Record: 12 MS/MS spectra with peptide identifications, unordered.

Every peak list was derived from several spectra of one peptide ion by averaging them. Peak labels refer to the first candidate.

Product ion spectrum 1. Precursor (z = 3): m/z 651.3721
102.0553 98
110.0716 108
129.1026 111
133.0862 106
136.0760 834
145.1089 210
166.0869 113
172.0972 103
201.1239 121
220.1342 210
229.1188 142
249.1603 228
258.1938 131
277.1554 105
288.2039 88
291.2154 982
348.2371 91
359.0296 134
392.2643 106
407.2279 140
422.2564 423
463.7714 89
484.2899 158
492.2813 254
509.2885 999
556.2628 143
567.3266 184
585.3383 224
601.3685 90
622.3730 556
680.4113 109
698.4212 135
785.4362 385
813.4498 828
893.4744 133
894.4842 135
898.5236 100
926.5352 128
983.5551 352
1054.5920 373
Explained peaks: [(102.06, "imm E"), (136.08, "imm Y"), (145.11, "whole tag"), (201.12, "int. LS"), (229.12, "int. ID"), (249.16, "int. LY-CO"), (258.19, "b(1)"), (277.16, "int. LY"), (291.22, "y(1)"), (422.26, "y(2)"), (484.29, "b(3)"), (509.29, "y(3)"), (556.26, "int. PETID"), (567.33, "b(4)-H2O"), (585.34, "b(4)"), (622.37, "y(4)"), (680.41, "b(5)-H2O"), (698.42, "b(5)"), (785.44, "y(5)"), (813.45, "b(6)"), (898.52, "y(6)"), (926.54, "b(7)"), (983.56, "b(8)"), (1054.59, "b(9)")]
Proposed peptide: [iTRAQ4plex]-LPETIDLGALYLSMK[iTRAQ4plex] - 99%
Theoretical neutral mass: 1951.0944 Da | Order taken from the database: P2-E3

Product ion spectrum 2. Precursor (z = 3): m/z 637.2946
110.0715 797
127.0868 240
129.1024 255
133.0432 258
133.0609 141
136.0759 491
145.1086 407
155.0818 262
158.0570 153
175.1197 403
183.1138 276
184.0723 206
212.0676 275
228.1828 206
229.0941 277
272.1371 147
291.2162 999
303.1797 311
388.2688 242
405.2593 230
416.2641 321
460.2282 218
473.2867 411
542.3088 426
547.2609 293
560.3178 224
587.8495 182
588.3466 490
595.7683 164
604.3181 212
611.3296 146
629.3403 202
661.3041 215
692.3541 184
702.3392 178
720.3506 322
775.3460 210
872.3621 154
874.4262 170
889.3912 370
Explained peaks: [(127.09, "int. PG-CO"), (133.04, "imm C(cam)"), (145.11, "whole tag"), (155.08, "int. PG"), (175.12, "y(1)"), (229.09, "int. NN"), (272.14, "y(2)-NH3"), (303.18, "b(2)"), (388.27, "a(3)"), (416.26, "b(3)"), (460.23, "y(4)"), (473.29, "b(4)"), (542.31, "b(5)-H2O"), (547.26, "y(5)"), (560.32, "b(5)"), (595.77, "y(11)^2+"), (661.30, "y(6)"), (692.35, "a(6)"), (702.34, "b(6)-H2O"), (720.35, "b(6)"), (775.35, "y(7)"), (872.36, "y(8)-NH3"), (874.43, "b(8)"), (889.39, "y(8)")]
Proposed peptide: [iTRAQ4plex]-GTIGSC[Carbamidomethyl]PGFNNNSGNNR - 99%
Theoretical neutral mass: 1908.8619 Da | Order taken from the database: G1-T2, P7-G8, G14-N16

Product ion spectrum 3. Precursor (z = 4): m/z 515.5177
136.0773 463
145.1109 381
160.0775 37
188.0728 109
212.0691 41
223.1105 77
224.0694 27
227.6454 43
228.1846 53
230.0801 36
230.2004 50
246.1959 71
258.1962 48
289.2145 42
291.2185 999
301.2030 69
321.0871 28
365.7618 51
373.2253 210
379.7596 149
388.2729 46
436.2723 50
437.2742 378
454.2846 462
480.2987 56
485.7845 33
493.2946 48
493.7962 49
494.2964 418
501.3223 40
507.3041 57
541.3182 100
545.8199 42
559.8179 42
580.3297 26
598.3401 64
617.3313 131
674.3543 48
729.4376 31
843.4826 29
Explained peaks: [(136.08, "imm Y"), (145.11, "whole tag"), (227.65, "y(2)^2+"), (230.08, "int. DN"), (230.20, "a(1)"), (258.20, "b(1)"), (291.22, "y(1)"), (373.23, "b(2)"), (379.76, "b(4)^2+"), (436.27, "y(2)-H2O"), (437.27, "b(5)^2+"), (454.28, "y(2)"), (485.78, "b(6)-NH3^2+"), (494.30, "b(6)^2+"), (501.32, "int. DLK[iTRAQ4plex]"), (541.32, "y(3)"), (559.82, "b(7)^2+"), (580.33, "y(4)-H2O"), (598.34, "y(4)"), (617.33, "b(8)^2+"), (674.35, "b(9)^2+")]
Proposed peptide: [iTRAQ4plex]-LDLK[iTRAQ4plex]DNMDNNGSYK[iTRAQ4plex] - 99%
Theoretical neutral mass: 2058.0417 Da | Order taken from the database: L3-K4

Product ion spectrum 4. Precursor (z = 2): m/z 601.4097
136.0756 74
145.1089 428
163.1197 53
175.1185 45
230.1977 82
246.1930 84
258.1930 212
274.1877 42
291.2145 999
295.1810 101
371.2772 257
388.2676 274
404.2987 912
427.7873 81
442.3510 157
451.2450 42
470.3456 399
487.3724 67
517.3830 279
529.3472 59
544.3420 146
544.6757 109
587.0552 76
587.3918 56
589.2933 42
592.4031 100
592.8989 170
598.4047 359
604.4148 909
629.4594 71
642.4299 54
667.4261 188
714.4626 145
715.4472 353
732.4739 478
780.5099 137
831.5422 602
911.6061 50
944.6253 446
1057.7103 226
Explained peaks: [(145.11, "whole tag"), (230.20, "a(1)"), (258.19, "b(1)"), (274.19, "y(1)-NH3"), (291.21, "y(1)"), (371.28, "b(2)"), (404.30, "y(2)"), (442.35, "a(3)"), (470.35, "b(3)"), (517.38, "y(3)"), (587.39, "y(4)-NH3"), (592.40, "p-H2O^2+"), (592.90, "p-NH3^2+"), (598.40, "b(4)"), (604.41, "y(4)"), (667.43, "b(5)-H2O"), (714.46, "y(5)-H2O"), (715.45, "y(5)-NH3"), (732.47, "y(5)"), (780.51, "b(6)-H2O"), (831.54, "y(6)"), (911.61, "b(7)"), (944.63, "y(7)")]
Proposed peptide: [iTRAQ4plex]-IIVQSIIK[iTRAQ4plex] - 99%
Theoretical neutral mass: 1200.8049 Da | Order taken from the database: none

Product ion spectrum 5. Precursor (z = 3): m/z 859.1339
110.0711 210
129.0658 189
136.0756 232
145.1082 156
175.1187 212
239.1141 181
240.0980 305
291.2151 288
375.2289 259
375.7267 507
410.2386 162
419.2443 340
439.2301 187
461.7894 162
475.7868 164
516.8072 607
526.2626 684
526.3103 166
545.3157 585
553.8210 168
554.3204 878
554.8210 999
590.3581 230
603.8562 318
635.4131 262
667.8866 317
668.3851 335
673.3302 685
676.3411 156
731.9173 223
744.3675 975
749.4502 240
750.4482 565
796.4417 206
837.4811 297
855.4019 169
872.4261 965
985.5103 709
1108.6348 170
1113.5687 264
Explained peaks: [(136.08, "imm Y"), (145.11, "whole tag"), (175.12, "y(1)"), (375.23, "b(4)^2+"), (439.23, "y(3)"), (516.81, "b(7)-H2O^2+"), (526.26, "y(4)"), (545.32, "b(8)-H2O^2+"), (554.32, "b(8)^2+"), (554.82, "b(8)^2+ isotope"), (603.86, "b(9)^2+"), (635.41, "b(3)"), (667.89, "b(10)^2+"), (668.39, "b(10)^2+ isotope"), (673.33, "y(5)"), (676.34, "y(11)-H2O^2+"), (731.92, "b(11)^2+"), (744.37, "y(6)"), (749.45, "b(4)"), (855.40, "y(7)-NH3"), (872.43, "y(7)"), (985.51, "y(8)"), (1113.57, "y(9)")]
Proposed peptide: [iTRAQ4plex]-K[iTRAQ4plex]FANSLTGVQQQLQAFSTYR - 99%
Theoretical neutral mass: 2574.3798 Da | Order taken from the database: K1-A3, S5-G8, T18-Y19

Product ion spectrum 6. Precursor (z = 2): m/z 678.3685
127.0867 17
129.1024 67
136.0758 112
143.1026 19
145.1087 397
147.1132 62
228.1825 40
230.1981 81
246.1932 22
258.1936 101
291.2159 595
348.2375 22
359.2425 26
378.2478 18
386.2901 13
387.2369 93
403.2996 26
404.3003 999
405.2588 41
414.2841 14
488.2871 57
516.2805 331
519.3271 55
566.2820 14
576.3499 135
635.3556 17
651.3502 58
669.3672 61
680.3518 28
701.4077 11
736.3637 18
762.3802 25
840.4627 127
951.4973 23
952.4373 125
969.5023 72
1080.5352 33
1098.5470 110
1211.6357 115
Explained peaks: [(136.08, "imm Y"), (145.11, "whole tag"), (230.20, "a(1)"), (258.19, "b(1)"), (291.22, "y(1)"), (359.24, "a(2)"), (386.29, "y(2)-H2O"), (387.24, "b(2)"), (404.30, "y(2)"), (488.29, "a(3)"), (516.28, "b(3)"), (519.33, "y(3)"), (576.35, "y(4)"), (669.37, "p-H2O^2+"), (762.38, "b(5)-H2O"), (840.46, "y(6)"), (951.50, "y(7)-H2O"), (952.44, "b(7)"), (969.50, "y(7)"), (1080.54, "y(8)-H2O"), (1098.55, "y(8)")]
Proposed peptide: [iTRAQ4plex]-IEEYTGDLK[iTRAQ4plex] - 99%
Theoretical neutral mass: 1354.7224 Da | Order taken from the database: Y4-T5

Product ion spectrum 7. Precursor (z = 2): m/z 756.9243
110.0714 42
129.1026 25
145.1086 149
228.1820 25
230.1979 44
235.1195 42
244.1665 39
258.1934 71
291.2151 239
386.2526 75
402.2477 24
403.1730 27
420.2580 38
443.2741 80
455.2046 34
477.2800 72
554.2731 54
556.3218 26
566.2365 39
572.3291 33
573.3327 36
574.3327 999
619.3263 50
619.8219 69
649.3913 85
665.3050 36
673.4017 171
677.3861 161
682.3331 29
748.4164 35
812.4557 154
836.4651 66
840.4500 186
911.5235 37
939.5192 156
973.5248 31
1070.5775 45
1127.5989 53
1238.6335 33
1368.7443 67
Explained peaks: [(110.07, "imm H"), (145.11, "whole tag"), (230.20, "a(1)"), (235.12, "int. PH"), (258.19, "b(1)"), (291.22, "y(1)"), (386.25, "b(2)"), (402.25, "y(2)-H2O"), (420.26, "y(2)"), (443.27, "b(3)"), (455.20, "int. GPHY"), (477.28, "y(3)"), (556.32, "y(4)-H2O"), (574.33, "y(4)"), (619.33, "y(10)-H2O^2+"), (619.82, "y(10)-NH3^2+"), (649.39, "a(5)"), (673.40, "y(5)"), (677.39, "b(5)"), (748.42, "p-NH3^2+"), (812.46, "a(6)"), (836.47, "y(6)"), (840.45, "b(6)"), (911.52, "a(7)"), (939.52, "b(7)"), (973.52, "y(7)"), (1070.58, "y(8)"), (1127.60, "y(9)"), (1238.63, "y(10)-NH3")]
Proposed peptide: [iTRAQ4plex]-IQGPHYVPGEK[iTRAQ4plex] - 99%
Theoretical neutral mass: 1511.8340 Da | Order taken from the database: none

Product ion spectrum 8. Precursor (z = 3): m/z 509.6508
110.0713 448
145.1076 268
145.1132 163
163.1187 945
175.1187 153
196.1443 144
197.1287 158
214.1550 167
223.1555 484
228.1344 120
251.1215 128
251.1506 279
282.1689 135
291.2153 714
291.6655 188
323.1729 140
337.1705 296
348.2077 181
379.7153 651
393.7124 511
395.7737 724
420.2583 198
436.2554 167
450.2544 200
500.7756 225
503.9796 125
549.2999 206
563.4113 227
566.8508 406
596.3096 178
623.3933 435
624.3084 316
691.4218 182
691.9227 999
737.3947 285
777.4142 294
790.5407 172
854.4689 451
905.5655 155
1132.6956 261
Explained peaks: [(110.07, "imm H"), (145.11, "whole tag"), (282.17, "b(1)"), (291.22, "y(1)"), (395.77, "y(4)^2+"), (503.98, "p-NH3^3+"), (563.41, "y(2)"), (566.85, "y(7)^2+"), (623.39, "y(8)^2+"), (790.54, "y(4)"), (905.57, "y(5)"), (1132.70, "y(7)")]
Proposed peptide: [iTRAQ4plex]-HINIDNIK[iTRAQ4plex]K[iTRAQ4plex] - 99%
Theoretical neutral mass: 1525.9306 Da | Order taken from the database: N3-I4, N6-I7

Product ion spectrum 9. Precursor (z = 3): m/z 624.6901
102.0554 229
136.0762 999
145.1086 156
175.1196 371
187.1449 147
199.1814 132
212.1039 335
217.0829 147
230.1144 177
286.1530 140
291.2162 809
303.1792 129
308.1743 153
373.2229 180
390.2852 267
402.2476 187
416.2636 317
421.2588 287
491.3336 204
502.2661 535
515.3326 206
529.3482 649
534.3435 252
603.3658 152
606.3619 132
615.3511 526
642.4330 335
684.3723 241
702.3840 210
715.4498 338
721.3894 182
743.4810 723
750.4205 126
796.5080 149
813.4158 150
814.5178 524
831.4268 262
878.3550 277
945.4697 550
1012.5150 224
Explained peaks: [(102.06, "imm E"), (145.11, "whole tag"), (175.12, "y(1)"), (217.08, "int. SE"), (286.15, "y(2)-NH3"), (303.18, "y(2)"), (373.22, "b(2)"), (416.26, "y(3)"), (502.27, "b(3)"), (529.35, "y(4)"), (615.35, "b(4)"), (642.43, "y(5)"), (684.37, "b(5)-H2O"), (702.38, "b(5)"), (743.48, "y(6)"), (796.51, "y(7)-H2O"), (813.42, "b(6)-H2O"), (814.52, "y(7)"), (831.43, "b(6)"), (945.47, "b(7)")]
Proposed peptide: [iTRAQ4plex]-LDEISENLATIIIQR - 99%
Theoretical neutral mass: 1871.0486 Da | Protein's organism: Plasmodium falciparum | Order taken from the database: L1-D2

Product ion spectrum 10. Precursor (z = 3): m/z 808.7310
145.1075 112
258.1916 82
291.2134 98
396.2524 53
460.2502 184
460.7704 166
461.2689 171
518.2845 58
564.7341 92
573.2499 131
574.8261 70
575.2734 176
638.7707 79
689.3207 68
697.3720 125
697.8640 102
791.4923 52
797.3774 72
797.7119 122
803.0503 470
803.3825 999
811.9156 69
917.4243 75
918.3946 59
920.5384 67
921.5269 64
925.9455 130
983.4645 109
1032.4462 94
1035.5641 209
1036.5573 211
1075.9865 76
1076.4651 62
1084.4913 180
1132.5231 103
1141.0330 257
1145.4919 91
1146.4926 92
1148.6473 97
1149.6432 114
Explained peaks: [(145.11, "whole tag"), (258.19, "b(1)"), (291.21, "y(1)"), (396.25, "y(4)^2+"), (460.25, "b(3)"), (460.77, "y(5)^2+"), (461.27, "y(5)^2+ isotope"), (518.28, "y(6)^2+"), (574.83, "y(7)^2+"), (575.27, "b(4)"), (689.32, "b(5)"), (697.37, "y(9)^2+"), (697.86, "y(9)^2+ isotope"), (791.49, "y(4)"), (803.05, "p-NH3^3+"), (803.38, "p-NH3^3+ isotope"), (920.54, "y(5)"), (921.53, "y(5) isotope"), (1035.56, "y(6)"), (1036.56, "y(6) isotope"), (1145.49, "b(9)"), (1146.49, "b(9) isotope"), (1148.65, "y(7)"), (1149.64, "y(7) isotope")]
Proposed peptide: [iTRAQ4plex]-LSDDNNNNNMIDENNK[iTRAQ4plex]K[iTRAQ4plex] - 99%
Theoretical neutral mass: 2423.1712 Da | Order taken from the database: S2-D3, N14-K16

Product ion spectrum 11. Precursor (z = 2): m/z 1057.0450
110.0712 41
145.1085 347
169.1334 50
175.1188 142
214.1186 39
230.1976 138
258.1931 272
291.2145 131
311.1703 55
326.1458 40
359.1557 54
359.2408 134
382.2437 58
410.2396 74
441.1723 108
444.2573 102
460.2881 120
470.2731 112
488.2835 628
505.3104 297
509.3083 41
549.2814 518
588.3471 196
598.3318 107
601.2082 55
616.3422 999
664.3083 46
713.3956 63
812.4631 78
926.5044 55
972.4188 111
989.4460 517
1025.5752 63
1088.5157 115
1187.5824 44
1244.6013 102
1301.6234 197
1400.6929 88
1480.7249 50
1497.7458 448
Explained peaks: [(145.11, "whole tag"), (175.12, "y(1)"), (214.12, "int. VGG"), (230.20, "a(1)"), (258.19, "b(1)"), (311.17, "int. VPN"), (326.15, "int. PNN"), (359.16, "int. TEQ"), (359.24, "b(2)"), (410.24, "int. VVPN"), (441.17, "int. PNND"), (460.29, "a(3)"), (470.27, "b(3)-H2O"), (488.28, "b(3)"), (509.31, "int. PVGGVV"), (549.28, "y(4)"), (588.35, "a(4)"), (598.33, "b(4)-H2O"), (601.21, "int. PNNDC[Carbamidomethyl]"), (616.34, "b(4)"), (664.31, "y(5)"), (713.40, "b(5)"), (812.46, "b(6)"), (926.50, "b(8)"), (972.42, "y(8)-NH3"), (989.45, "y(8)"), (1025.58, "b(9)"), (1088.52, "y(9)"), (1187.58, "y(10)"), (1244.60, "y(11)"), (1301.62, "y(12)"), (1400.69, "y(13)"), (1480.72, "y(14)-NH3"), (1497.75, "y(14)")]
Proposed peptide: [iTRAQ4plex]-LTEQPVGGVVPNNDC[Carbamidomethyl]ITR - 99%
Theoretical neutral mass: 2112.0755 Da | Order taken from the database: P11-N13, C15-T17

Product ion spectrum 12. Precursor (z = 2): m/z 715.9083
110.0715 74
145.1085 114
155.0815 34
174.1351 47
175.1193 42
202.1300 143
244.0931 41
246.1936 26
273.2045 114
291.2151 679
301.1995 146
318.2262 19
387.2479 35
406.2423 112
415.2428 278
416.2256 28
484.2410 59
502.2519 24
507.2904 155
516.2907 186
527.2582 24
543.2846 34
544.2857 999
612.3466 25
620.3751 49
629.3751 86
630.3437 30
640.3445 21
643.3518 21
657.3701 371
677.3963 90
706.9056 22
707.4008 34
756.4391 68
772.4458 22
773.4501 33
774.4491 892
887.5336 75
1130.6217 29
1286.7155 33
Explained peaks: [(145.11, "whole tag"), (155.08, "int. PG"), (174.14, "a(1)"), (202.13, "b(1)"), (244.09, "int. NE"), (273.20, "a(2)"), (291.22, "y(1)"), (301.20, "b(2)"), (387.25, "a(3)"), (406.24, "y(2)"), (415.24, "b(3)"), (484.24, "int. PGLTD"), (507.29, "y(3)"), (516.29, "a(4)"), (527.26, "b(4)-NH3"), (544.29, "b(4)"), (620.38, "y(4)"), (629.38, "a(5)"), (640.34, "b(5)-NH3"), (657.37, "b(5)"), (677.40, "y(5)"), (706.91, "p-H2O^2+"), (707.40, "p-NH3^2+"), (756.44, "y(6)-H2O"), (774.45, "y(6)"), (887.53, "y(7)"), (1130.62, "y(9)")]
Proposed peptide: [iTRAQ4plex]-GVNEIPGLTDK[iTRAQ4plex] - 99%
Theoretical neutral mass: 1429.8020 Da | Order taken from the database: none

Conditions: Biological source: Plasmodium falciparum. Fragment ions were generated by HCD.